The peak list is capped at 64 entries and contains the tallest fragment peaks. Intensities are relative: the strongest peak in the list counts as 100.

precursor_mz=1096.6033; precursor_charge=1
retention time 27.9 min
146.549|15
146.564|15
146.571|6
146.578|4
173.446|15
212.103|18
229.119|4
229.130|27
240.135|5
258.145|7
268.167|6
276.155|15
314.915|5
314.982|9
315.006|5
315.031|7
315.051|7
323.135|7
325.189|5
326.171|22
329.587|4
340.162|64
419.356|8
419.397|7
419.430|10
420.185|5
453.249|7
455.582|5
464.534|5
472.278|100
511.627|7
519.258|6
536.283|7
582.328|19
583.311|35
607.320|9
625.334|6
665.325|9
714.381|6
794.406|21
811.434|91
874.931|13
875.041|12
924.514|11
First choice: ATLPNQPVEK
Conf.: high
PTMs: none; Theoretical neutral mass: 1095.5924 Da; Precursor mass error: +3.3 ppm; Share of listed intensity explained: 68%; Cleavages seen: 5 of 9; Residues the ladder does not order: A1-T2, N5-Q6, P7-V8, E9-K10
Fragment matches: 212.10 [int PN], 229.12 [int VE], 258.15 [y2-H2O], 276.16 [y2], 325.19 [int LPN], 326.17 [int PVE], 340.16 [int PNQ], 453.25 [int LPNQ], 472.28 [y4], 536.28 [int PNQPV], 582.33 [y5-H2O], 583.31 [y5-NH3], 607.32 [b6-H2O], 625.33 [b6], 665.33 [int PNQPVE], 714.38 [y6], 794.41 [y7-NH3], 811.43 [y7], 924.51 [y8]

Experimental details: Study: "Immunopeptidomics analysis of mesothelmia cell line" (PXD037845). Taxon: Homo sapiens. The peptides were analyzed without enzymatic digestion. MS used: Orbitrap Fusion.